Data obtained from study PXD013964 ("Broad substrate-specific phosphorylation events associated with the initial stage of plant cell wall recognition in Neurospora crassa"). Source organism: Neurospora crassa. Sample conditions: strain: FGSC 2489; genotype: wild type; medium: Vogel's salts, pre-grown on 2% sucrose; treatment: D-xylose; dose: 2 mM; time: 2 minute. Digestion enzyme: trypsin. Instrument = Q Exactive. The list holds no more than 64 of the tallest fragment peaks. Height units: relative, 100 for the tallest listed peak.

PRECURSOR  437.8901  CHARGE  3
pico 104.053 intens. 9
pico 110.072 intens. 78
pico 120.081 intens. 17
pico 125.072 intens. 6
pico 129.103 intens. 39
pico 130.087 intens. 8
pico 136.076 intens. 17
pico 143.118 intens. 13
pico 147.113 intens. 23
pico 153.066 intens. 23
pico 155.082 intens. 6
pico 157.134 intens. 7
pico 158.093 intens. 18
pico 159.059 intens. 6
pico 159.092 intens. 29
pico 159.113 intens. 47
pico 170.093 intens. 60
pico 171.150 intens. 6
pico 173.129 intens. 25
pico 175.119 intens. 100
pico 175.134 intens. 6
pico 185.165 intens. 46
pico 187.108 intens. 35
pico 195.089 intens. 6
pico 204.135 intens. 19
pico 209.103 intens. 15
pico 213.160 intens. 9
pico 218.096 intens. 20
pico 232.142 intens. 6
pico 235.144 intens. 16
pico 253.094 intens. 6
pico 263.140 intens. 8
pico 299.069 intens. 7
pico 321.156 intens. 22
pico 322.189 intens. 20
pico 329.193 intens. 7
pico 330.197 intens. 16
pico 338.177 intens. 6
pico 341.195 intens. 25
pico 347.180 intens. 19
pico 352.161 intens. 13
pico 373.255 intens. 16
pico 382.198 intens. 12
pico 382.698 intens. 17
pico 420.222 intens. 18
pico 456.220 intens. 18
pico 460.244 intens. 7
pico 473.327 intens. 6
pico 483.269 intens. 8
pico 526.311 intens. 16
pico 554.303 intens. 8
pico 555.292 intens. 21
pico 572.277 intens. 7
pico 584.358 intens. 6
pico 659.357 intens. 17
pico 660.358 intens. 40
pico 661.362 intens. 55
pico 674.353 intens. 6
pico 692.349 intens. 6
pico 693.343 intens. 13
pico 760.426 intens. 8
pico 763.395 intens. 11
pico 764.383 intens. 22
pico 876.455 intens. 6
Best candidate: RASPAAWGPGEGR 98%
Elemental formula: C56H86N20O17
Theoretical neutral mass: 1310.6480 Da
Explained intensity: 16%
Backbone bonds with an ion: 6 of 12
Measured neutral mass: 1310.648 Da
Order not fixed by the main ion series: R1-S3, P4-A5, G8-E11
Peaks accounted for: 175.12 [y1], 159.09 [immonium W], 158.09 [b3++], 526.31 [a6], 483.27 [b5], 554.30 [b6], 572.28 [y6], 232.14 [y2], 876.46 [b9-H2O]